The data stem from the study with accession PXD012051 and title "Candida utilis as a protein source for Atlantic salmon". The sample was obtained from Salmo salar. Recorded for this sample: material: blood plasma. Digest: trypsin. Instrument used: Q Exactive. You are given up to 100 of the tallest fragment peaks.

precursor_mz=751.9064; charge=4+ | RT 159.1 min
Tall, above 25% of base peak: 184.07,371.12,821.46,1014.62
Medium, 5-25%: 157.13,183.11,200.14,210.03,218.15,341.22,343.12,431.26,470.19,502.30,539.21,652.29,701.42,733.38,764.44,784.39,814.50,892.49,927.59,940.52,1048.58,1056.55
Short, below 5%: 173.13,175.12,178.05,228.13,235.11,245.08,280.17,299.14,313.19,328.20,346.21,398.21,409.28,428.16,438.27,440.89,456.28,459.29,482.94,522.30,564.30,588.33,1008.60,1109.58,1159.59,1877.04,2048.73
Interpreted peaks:
821.46	y9
892.49	y10
1048.58	y12
431.26	y5
157.13	a2
764.44	y8
502.30	y6
1056.55	b11
1109.58	b12-H2O
228.13	internal-GVA
438.27	b5-H2O
1159.59	y26-NH3++
456.28	b5
Best candidate: AILSAVDLGTDALMAVTGGTVGVAGYVAGAGVK
Certainty: 90%
Modifications: none | Formula: C132H222N34O43S | Share of listed intensity explained: 25% | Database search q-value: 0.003